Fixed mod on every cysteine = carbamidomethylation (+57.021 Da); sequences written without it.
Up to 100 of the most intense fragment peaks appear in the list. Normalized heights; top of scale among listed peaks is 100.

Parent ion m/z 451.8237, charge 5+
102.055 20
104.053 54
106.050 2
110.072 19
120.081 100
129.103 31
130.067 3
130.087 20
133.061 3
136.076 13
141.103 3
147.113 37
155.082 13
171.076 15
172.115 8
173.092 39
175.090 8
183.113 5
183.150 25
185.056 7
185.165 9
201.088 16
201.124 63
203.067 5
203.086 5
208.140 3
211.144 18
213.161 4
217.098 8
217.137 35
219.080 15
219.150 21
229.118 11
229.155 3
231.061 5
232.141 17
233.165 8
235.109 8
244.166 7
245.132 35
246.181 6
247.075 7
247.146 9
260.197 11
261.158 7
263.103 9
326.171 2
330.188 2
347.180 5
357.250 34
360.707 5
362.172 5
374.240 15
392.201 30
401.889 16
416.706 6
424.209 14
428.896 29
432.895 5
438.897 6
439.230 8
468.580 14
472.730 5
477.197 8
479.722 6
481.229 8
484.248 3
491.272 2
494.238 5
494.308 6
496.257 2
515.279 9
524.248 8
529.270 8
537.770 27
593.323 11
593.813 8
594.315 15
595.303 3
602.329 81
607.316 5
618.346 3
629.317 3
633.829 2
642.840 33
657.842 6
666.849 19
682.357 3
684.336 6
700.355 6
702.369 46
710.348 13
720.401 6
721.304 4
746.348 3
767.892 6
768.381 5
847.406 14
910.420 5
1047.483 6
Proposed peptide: MLFVDDMAEPRETPEHPLK (0.99)
Mods: none; Molecular formula: C99H155N25O31S2; Precursor error: +2.6 ppm; Intensity explained: 63%; Backbone bonds with an ion: 12 of 18; From protein: Cell cycle and apoptosis regulator protein 2 (CCAR2, Q8N163); Position in protein: 326-344; Protein's organism: Homo sapiens
Interpreted peaks:
102.06 immonium E
104.05 immonium M
110.07 immonium H
120.08 immonium F
129.10 y1-H2O
130.09 y1-NH3
147.11 y1
173.09 internal AE-CO
175.09 internal MA-CO
183.15 internal PL-CO
201.09 internal AE
203.07 internal DD-CO
203.09 internal MA
211.14 internal PL
217.14 a2
219.08 internal DM-CO
219.15 internal FV-CO
231.06 internal DD
233.17 internal LF-CO
245.13 b2
247.08 internal DM
247.15 internal FV
260.20 y2
261.16 internal LF
357.25 y3
360.71 y6++
362.17 internal FVD
392.20 b3
401.89 y10+++
468.58 y12+++
477.20 internal FVDD
491.27 b4
494.31 y4
593.32 y10-H2O++
593.81 y10-NH3++
602.33 y10++
657.84 y11-H2O++
666.85 y11++
702.37 y12++
710.35 internal PRETPE
720.40 y6
767.89 y13++

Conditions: The sample was taken from Homo sapiens. Sample details: material: colorectal tissue, microdissected cells (FFPE); clinical group: adenoma. Fragmentation = HCD.